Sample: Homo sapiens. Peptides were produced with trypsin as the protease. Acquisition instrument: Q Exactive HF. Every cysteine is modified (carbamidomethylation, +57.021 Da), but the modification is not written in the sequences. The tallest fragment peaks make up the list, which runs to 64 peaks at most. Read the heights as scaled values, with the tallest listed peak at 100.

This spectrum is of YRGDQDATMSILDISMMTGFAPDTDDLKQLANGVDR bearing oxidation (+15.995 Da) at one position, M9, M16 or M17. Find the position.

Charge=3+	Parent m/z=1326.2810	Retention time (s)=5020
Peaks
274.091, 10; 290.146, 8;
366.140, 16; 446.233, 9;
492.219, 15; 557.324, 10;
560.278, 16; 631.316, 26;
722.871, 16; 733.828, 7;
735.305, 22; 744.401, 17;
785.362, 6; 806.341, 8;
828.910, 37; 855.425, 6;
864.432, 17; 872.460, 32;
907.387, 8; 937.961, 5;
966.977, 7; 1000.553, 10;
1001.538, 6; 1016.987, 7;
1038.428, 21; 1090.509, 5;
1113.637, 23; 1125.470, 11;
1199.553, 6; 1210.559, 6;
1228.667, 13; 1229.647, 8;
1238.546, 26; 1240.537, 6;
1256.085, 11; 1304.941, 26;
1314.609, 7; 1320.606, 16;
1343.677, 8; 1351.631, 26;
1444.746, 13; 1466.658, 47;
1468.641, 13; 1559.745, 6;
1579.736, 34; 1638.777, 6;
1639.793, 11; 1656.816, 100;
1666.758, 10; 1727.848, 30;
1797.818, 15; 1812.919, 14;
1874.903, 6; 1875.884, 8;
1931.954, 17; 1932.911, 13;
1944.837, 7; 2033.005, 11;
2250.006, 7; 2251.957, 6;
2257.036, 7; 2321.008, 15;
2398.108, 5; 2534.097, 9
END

Localized to M17: YRGDQDATMSILDISMM[Oxidation]TGFAPDTDDLKQLANGVDR. Evidence: y20++ at 1090.509 and b16+ at 1797.818. Fits M17. Does not fit M16. The ions b12+ at 1351.631, b13+ at 1466.658 and b14+ at 1579.736 fit M17 and not M9.

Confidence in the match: 0.90
Alternatives: YRGDQDATMSILDISM[Oxidation]MTGFAPDTDDLKQLANGVDR, probability 0.10
Peak labels (best match):
- y2+, 290.146
- y4+, 446.233
- b4+, 492.219
- y10++, 557.324
- y5+, 560.278
- y6+, 631.316
- y13++, 722.871
- b13++, 733.828
- b6+, 735.305
- y7+, 744.401
- b7+, 806.341
- y15++, 828.910
- y8-NH3+, 855.425
- y16++, 864.432
- y8+, 872.460
- b8+, 907.387
- y17++, 937.961
- y9+, 1000.553
- y19++, 1016.987
- b9+, 1038.428
- y20++, 1090.509
- y10+, 1113.637
- b10+, 1125.470
- y22++, 1199.553
- y11+, 1228.667
- b11+, 1238.546
- y23++, 1256.085
- p-CH4SO+++, 1304.941
- p-NH3+++, 1320.606
- y12+, 1343.677
- b12+, 1351.631
- y13+, 1444.746
- b13+, 1466.658
- y14+, 1559.745
- b14+, 1579.736
- y15-H2O+, 1638.777
- y15-NH3+, 1639.793
- y15+, 1656.816
- b15+, 1666.758
- y16+, 1727.848
- b16+, 1797.818
- y17+, 1874.903
- y18+, 1931.954
- b17+, 1944.837
- y19+, 2033.005
- b20+, 2250.006
- b21-CH4SO+, 2257.036
- b21+, 2321.008
- y22+, 2398.108